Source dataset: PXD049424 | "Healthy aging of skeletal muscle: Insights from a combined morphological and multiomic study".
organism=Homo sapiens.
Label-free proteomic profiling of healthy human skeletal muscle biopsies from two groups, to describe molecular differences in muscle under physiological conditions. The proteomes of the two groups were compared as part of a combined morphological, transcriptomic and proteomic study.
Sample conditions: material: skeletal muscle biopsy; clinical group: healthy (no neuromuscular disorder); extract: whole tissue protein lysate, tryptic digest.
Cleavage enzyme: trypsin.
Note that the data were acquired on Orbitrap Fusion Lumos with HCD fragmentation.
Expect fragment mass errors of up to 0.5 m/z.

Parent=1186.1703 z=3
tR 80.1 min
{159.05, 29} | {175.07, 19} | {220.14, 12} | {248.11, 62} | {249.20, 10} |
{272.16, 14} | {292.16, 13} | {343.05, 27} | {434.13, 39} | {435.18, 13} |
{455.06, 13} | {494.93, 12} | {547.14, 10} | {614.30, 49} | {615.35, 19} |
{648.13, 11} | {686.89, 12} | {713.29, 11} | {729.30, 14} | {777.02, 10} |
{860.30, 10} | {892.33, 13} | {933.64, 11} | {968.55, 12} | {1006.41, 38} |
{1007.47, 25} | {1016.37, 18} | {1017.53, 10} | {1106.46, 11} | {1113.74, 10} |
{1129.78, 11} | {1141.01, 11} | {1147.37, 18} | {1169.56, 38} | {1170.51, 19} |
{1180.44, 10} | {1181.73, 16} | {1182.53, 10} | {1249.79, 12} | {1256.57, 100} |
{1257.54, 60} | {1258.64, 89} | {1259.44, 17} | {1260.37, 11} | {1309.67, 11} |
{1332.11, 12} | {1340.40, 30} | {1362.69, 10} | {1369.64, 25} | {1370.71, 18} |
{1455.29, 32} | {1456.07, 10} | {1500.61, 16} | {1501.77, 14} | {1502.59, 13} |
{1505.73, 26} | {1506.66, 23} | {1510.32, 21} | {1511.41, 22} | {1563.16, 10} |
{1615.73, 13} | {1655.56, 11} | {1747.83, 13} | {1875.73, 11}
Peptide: SC[Carbamidomethyl]WLTTEYPGHYGEEMDMISYNYDYYIR [0.99]
Formula: C160H218N36O51S3
Precursor error: +4.4 ppm
Bonds covered: 19 of 27
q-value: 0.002
Species: Homo sapiens
Fragment matches: y(1) 175.07, y(4) 614.30, y(5) 729.30, y(6) 892.33, y(7) 1006.41, y(8) 1169.56, y(9) 1256.57, y(10) 1369.64, y(11) 1500.61, y(12) 1615.73, y(14) 1875.73, y(18)^2 1181.73, y(20)^2 1258.64, y(21)^2 1340.40, y(23)^2 1455.29, y(24)^2 1505.73, y(26)^2 1655.56, b(2) 248.11, b(3) 434.13, b(4) 547.14, b(5) 648.13, b(13)^2 777.02, b(7)-H2O 860.30, a(2) 220.14, parent-H2O^3 1180.44, immonium W 159.05, b(3) isotope 435.18, y(4) isotope 615.35, y(7) isotope 1007.47, y(8) isotope 1170.51, y(9) isotope 1257.54, y(10) isotope 1370.71, y(11) isotope 1501.77